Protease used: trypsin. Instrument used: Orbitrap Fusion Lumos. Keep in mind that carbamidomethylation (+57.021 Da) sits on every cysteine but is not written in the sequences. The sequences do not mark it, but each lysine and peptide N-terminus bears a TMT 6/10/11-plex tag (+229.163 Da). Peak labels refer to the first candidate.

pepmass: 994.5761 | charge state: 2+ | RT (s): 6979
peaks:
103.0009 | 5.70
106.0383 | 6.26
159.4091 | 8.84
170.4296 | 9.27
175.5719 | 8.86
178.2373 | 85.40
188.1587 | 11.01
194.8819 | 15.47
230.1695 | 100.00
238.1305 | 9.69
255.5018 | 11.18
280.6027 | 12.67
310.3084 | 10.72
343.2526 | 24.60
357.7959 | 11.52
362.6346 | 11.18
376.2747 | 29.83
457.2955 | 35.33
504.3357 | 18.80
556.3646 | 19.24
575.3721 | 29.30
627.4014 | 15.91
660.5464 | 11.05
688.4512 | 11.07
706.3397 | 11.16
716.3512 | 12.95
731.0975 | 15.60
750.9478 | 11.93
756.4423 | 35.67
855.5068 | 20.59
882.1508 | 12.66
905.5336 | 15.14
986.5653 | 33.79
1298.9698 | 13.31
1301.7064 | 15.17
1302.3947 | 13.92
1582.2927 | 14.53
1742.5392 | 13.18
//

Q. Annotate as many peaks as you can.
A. 230.17 -> whole tag, 343.25 -> b1, 376.27 -> y1, 457.30 -> b2, 504.34 -> y2, 556.36 -> b3, 575.37 -> y3, 627.40 -> b4, 688.45 -> y4, 756.44 -> b5, 855.51 -> b6

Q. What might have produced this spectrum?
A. LNVAEVTQSEIAQK (99%)

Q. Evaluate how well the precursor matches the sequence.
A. The error is +1.1 ppm relative to the theoretical m/z of 994.5751.

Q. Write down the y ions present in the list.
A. y1, y2, y3 and y4.

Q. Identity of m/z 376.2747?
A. The identity of the m/z 376.2747 peak is y1: the last residue (K), charge 1+.